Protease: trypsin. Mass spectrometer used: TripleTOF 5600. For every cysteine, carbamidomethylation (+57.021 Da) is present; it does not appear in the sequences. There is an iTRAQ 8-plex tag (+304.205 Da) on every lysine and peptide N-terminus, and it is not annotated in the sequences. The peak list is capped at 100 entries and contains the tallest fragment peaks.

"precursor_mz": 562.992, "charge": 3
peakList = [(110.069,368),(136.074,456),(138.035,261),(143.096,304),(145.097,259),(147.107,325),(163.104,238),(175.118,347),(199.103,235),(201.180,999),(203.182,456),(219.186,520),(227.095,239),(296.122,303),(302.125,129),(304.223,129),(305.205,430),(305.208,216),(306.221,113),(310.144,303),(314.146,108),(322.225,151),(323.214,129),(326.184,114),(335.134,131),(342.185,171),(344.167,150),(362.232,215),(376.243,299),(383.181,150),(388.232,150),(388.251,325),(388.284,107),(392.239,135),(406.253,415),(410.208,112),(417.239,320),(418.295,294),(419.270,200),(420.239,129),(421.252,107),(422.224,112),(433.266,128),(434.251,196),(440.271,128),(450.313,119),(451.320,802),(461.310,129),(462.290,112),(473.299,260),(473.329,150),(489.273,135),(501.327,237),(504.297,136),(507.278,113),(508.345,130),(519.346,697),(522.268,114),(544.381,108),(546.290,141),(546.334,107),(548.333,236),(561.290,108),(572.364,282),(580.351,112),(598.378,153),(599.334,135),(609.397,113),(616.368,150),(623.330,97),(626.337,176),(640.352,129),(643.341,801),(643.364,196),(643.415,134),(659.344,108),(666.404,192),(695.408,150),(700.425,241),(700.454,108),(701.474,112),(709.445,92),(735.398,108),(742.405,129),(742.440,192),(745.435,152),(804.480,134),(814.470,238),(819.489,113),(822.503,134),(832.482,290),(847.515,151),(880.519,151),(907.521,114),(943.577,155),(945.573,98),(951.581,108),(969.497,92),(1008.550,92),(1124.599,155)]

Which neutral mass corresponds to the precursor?
Neutral mass = 3 × (m/z − 1.00728) = 1685.954 Da.

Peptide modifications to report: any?
None.

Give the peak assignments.
y1	175.12
b1	406.25
y3	417.24
b2-H2O	501.33
b2	519.35
y4	546.29
b3-H2O	598.38
y5	643.34
y6	742.41
b4	745.44
a5	804.48
b5-H2O	814.47
b5	832.48
b6	945.57

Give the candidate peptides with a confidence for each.
TLPESIVPELER - high

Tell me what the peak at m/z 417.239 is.
Peak at m/z 417.239, assigned y3: the last 3 residues (LER), charge 1+.

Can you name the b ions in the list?
b1, b2, b4, b5 and b6.